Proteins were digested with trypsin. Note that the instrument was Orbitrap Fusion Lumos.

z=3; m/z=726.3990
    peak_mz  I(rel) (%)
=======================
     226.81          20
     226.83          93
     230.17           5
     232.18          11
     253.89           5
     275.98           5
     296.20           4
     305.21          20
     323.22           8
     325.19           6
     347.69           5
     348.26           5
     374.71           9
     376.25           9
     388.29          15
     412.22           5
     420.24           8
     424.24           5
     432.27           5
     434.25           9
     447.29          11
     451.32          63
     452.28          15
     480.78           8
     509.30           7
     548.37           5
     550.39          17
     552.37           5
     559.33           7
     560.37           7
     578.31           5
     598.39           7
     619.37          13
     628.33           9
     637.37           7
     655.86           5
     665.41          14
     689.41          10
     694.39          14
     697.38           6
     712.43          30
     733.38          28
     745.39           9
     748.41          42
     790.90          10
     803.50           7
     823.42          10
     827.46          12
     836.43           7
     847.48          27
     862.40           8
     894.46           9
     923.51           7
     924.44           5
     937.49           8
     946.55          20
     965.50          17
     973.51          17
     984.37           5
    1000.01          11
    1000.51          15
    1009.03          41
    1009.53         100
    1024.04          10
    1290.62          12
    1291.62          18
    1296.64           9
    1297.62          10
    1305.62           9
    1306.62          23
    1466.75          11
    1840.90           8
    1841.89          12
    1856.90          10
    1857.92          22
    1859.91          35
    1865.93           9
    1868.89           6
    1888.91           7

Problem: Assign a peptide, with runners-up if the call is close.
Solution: (tmtpro)-AAIERDFGSVDNFK(tmtpro) (confidence 99%)

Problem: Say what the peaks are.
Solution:
y_1+	451.32
y_3+	712.43
b_11++	733.38
whole tag	305.21
y_4+	827.46
b_2+	447.29
b_4+	689.41
b_1+	376.25
b_6++	480.78
b_3+	560.37
y_2+	598.39
a_1+	348.26

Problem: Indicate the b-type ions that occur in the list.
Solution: b1, b2, b3, b4, b6 and b11.